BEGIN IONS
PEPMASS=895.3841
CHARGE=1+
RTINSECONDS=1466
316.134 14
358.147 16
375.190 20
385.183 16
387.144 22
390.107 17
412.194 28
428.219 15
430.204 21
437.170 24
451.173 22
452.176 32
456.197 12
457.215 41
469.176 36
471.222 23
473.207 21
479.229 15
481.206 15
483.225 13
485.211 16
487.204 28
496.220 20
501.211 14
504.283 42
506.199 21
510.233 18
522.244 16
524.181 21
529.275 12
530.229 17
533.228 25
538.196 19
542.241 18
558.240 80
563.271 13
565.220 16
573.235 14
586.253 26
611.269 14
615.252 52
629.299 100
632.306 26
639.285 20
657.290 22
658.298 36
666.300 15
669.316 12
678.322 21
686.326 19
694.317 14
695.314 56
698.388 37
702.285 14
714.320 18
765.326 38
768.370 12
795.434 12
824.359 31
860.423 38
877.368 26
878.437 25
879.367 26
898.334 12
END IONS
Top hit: AEWGGGVGY
Confidence: 0.99
Modified residues: none | Molecular formula: C41H54N10O13 | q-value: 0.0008 | From protein: Leishmanolysin-like peptidase (LMLN, Q96KR4) | Residues: 3-11
Explained peaks: 473.207 a5, 501.211 b5, 530.229 a6, 558.240 b6, 629.299 a7, 639.285 b7-H2O, 657.290 b7, 686.326 a8, 695.314 y7, 714.320 b8, 824.359 y8

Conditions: Sampled organism(s): Homo sapiens. The study maps the HLA class I immunopeptidome of mesothelioma to find candidate vaccine antigens such as cancer-testis antigens, endogenous retrovirus peptides and modified peptides. This deposit holds four pleural effusion cell samples, one per patient with epithelioid mesothelioma, each analysed once; there is no control group. Sample conditions: material: pleural effusion cells; clinical group: epithelioid malignant pleural mesothelioma; extract: HLA class I peptides (W6/32 immunoprecipitation). Sample preparation did not include digestion with a protease. Mass spectrometer used: Bruker Daltonics timsTOF series.